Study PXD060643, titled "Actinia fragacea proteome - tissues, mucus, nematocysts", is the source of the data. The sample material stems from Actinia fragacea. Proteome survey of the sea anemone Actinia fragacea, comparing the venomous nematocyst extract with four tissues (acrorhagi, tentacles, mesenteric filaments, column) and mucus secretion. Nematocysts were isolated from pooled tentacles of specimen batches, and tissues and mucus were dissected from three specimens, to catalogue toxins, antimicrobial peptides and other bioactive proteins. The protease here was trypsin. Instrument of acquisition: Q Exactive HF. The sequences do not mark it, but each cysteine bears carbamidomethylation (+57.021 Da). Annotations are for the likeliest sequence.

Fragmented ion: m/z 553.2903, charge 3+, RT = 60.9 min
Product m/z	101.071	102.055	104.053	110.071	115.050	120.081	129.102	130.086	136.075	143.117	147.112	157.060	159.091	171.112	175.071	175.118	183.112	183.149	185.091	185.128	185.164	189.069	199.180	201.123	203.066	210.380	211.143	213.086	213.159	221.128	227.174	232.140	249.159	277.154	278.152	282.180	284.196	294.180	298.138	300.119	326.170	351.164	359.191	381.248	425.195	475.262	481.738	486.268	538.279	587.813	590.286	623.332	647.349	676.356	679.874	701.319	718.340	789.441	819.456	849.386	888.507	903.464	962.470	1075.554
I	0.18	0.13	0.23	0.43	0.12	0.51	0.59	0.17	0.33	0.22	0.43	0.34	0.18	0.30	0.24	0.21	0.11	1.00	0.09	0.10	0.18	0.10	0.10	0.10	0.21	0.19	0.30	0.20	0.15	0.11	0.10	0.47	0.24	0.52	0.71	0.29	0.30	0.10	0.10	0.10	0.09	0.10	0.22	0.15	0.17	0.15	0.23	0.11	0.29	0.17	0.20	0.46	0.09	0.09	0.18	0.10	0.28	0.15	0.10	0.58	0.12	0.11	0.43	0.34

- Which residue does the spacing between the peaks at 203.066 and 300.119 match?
  The difference is 97.053, which corresponds to proline (P), residue mass 97.053.

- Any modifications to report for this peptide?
  No, none to report.

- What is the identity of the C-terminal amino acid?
  Arginine (R).

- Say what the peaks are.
  Imm-Q 101.07
Imm-M 104.05
a(2) 175.07
y(1) 175.12
b(2) 203.07
y(2) 232.14
int PIA 282.18
int IAV 284.20
b(3) 300.12
int DPI 326.17
y(6)-NH3²⁺ 351.16
int PIAV 381.25
y(7)²⁺ 425.20
y(4) 475.26
y(8)²⁺ 481.74
y(9)²⁺ 538.28
y(10)²⁺ 587.81
y(5) 590.29
y(11)²⁺ 623.33
b(12)-H2O²⁺ 647.35
y(12)²⁺ 679.87
y(6)-NH3 701.32
y(6) 718.34
y(7) 849.39
y(8) 962.47
y(9) 1075.55

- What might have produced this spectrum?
  SDPIAVLLMQDKDGR [99%]